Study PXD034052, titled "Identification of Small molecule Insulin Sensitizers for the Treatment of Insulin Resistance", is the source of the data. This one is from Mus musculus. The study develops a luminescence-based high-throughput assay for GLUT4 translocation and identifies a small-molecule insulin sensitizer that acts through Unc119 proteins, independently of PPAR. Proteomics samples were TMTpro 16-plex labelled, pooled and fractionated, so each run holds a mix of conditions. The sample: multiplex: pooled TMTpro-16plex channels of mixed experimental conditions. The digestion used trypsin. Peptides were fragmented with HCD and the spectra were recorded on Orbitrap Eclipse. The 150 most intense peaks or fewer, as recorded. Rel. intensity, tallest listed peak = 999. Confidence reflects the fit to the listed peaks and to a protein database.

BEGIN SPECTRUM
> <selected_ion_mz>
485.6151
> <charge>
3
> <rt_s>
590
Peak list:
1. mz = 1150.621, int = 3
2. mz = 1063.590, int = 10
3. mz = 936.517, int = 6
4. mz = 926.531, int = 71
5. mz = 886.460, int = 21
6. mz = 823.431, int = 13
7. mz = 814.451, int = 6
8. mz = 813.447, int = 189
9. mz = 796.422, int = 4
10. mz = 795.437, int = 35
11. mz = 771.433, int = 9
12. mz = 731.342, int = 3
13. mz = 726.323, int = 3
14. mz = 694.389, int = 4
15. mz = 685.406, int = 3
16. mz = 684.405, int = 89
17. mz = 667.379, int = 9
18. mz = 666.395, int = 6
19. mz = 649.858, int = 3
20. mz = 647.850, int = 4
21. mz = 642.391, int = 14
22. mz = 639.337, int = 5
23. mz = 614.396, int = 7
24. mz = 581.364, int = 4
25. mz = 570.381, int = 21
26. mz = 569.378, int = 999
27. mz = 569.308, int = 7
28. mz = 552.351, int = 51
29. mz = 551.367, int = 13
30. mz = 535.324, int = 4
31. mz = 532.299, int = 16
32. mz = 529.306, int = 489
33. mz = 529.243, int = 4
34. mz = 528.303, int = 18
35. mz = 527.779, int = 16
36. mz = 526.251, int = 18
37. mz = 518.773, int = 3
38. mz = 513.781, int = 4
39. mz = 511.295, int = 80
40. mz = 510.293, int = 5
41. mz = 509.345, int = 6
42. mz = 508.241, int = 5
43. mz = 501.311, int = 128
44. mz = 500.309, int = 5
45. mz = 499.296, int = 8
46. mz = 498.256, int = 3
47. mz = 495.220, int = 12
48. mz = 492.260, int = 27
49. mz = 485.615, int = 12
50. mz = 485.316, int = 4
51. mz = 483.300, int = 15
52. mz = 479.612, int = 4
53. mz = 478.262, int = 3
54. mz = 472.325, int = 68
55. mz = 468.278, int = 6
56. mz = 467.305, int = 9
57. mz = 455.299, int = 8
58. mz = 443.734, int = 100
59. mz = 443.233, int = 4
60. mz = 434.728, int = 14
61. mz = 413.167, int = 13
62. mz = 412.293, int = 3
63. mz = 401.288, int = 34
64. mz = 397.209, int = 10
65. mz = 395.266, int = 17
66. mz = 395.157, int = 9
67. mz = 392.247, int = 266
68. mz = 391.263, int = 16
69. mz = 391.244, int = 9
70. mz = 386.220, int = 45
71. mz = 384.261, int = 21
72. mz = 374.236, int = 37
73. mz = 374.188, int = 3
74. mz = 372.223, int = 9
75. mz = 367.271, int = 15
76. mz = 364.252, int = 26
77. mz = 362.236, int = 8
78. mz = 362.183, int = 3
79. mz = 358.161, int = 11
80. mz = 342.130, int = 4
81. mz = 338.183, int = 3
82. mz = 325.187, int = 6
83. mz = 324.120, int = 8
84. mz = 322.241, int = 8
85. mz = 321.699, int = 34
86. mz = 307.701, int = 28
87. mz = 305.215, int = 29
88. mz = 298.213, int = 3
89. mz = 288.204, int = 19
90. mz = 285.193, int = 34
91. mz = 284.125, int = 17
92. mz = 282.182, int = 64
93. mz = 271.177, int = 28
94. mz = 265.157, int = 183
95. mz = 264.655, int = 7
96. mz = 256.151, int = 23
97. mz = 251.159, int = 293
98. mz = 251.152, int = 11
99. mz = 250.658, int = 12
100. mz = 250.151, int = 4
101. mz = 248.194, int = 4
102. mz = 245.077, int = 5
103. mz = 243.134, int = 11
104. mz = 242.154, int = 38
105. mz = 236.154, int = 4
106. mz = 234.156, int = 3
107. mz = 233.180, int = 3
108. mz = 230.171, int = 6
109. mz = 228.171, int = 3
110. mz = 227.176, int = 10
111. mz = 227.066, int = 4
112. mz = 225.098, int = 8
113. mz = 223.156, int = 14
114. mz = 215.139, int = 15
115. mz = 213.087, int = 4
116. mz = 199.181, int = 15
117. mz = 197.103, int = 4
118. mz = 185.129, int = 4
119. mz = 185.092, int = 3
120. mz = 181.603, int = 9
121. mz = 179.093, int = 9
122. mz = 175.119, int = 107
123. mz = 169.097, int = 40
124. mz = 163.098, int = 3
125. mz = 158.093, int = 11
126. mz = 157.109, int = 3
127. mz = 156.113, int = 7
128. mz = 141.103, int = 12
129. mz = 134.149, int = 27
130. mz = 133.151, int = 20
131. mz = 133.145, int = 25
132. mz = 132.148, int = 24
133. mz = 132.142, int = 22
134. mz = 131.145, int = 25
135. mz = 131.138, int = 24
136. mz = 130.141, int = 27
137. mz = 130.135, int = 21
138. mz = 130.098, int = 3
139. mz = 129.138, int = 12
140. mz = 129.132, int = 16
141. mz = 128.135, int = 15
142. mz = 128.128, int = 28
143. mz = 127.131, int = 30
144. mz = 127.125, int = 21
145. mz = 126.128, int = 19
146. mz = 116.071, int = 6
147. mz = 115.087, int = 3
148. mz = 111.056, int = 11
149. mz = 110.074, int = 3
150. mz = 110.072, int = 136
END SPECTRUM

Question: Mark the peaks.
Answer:
| m/z | ion |
|---|---|
| 175.119 | y1 |
| 288.204 | y2 |
| 401.288 | y3 |
| 472.325 | y4 |
| 569.378 | y5 |
| 285.193 | y5(2+) |
| 684.405 | y6 |
| 813.447 | y7 |
| 926.531 | y8 |
| 1063.590 | y9 |
| 532.299 | y9(2+) |
| 392.247 | b1 |
| 529.306 | b2 |
| 265.157 | b2(2+) |
| 642.391 | b3 |
| 321.699 | b3(2+) |
| 771.433 | b4 |
| 386.220 | b4(2+) |
| 886.460 | b5 |
| 443.734 | b5(2+) |
| 492.260 | b6(2+) |
| 527.779 | b7(2+) |
| 157.109 | y1-H2O |
| 158.093 | y1-NH3 |
| 271.177 | y2-NH3 |
| 384.261 | y3-NH3 |
| 455.299 | y4-NH3 |
| 552.351 | y5-NH3 |
| 666.395 | y6-H2O |
| 667.379 | y6-NH3 |
| 795.437 | y7-H2O |
| 796.422 | y7-NH3 |
| 511.295 | b2-H2O |
| 256.151 | b2-H2O(2+) |
| 434.728 | b5-H2O(2+) |
| 518.773 | b7-H2O(2+) |
| 364.252 | a1 |
| 501.311 | a2 |
| 614.396 | a3 |
| 479.612 | p-H2O(3+) |
| 485.615 | p(3+) |
| 141.103 | internal PA-CO |
| 169.097 | internal PA |
| 185.092 | internal DP-CO |
| 185.129 | internal AL |
| 199.181 | internal LI-CO |
| 213.087 | internal DP |
| 215.139 | internal IE-CO |
| 223.156 | internal HI-CO |
| 227.066 | internal ED-H2O |
| 227.176 | internal LI |
| 243.134 | internal IE |
| 245.077 | internal ED |
| 251.152 | internal HI |
| 282.182 | internal PAL |
| 284.125 | internal DPA |
| 298.213 | internal ALI |
| 324.120 | internal EDP-H2O |
| 342.130 | internal EDP |
| 358.161 | internal IED |
| 395.266 | internal PALI |
| 397.209 | internal DPAL |
| 413.167 | internal EDPA |
| 495.220 | internal HIED |
| 110.072 | immonium H |
| 305.215 | intact tag |
| 126.128 | reporter ion |
| 127.125 | reporter ion |
| 127.131 | reporter ion |
| 128.128 | reporter ion |
| 128.135 | reporter ion |
| 129.132 | reporter ion |
| 129.138 | reporter ion |
| 130.135 | reporter ion |
| 130.141 | reporter ion |
| 131.138 | reporter ion |
| 131.145 | reporter ion |
| 132.142 | reporter ion |
| 132.148 | reporter ion |
| 133.145 | reporter ion |
| 133.151 | reporter ion |
| 134.149 | reporter ion |
| 570.381 | y5 iso1 |
| 685.406 | y6 iso1 |
| 814.451 | y7 iso1 |

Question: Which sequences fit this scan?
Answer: (tmtpro)-SHIEDPALIR
Probability correct: 99%
Alternatives: none

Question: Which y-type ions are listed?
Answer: y1, y2, y3, y4, y5, y6, y7, y8 and y9.

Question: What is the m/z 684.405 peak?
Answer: mz=684.405; ion=y6; description=the last 6 residues (DPALIR), charge 1+